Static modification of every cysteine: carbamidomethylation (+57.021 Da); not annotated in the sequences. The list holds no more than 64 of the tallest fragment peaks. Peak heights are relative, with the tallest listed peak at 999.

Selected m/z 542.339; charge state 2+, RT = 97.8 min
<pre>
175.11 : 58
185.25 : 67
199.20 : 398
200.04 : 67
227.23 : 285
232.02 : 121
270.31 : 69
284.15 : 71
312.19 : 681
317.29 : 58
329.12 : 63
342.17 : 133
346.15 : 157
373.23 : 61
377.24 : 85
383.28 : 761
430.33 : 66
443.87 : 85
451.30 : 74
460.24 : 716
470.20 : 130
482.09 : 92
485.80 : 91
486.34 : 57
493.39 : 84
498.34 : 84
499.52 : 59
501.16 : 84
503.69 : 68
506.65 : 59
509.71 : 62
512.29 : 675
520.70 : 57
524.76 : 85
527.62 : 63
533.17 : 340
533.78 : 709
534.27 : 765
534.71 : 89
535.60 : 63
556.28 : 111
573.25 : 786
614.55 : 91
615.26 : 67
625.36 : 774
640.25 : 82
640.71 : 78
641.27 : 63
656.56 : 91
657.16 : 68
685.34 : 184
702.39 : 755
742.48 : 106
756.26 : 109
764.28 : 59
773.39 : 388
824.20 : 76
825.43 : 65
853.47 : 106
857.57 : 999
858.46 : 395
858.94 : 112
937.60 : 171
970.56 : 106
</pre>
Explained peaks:
y3	373.23
y4	501.16
y5	614.55
y6	685.34
y7	742.48
y8	857.57
y9	970.56
y9++	485.80
b2	227.23
b3	342.17
b5	470.20
b9	937.60
a2	199.20
precursor-H2O++	533.78
precursor-NH3++	534.27
y8 M+1	858.46
Ranking:
  ILDGALQLLK (confidence 98%)
Chemical formula: C50H90N12O14 | Intensity explained: 35% | Bond coverage: 8 of 9

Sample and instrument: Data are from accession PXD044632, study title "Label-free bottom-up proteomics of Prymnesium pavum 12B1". The sample was prepared from Prymnesium parvum. Sample conditions: strain: 12B1; material: lyophilized cell pellet; extract: tryptic peptides (urea/SDS lysate). The digest was prepared with trypsin. Mass spectrometer Orbitrap Fusion, fragmentation CID. Fragment m/z values are accurate only to about 0.5.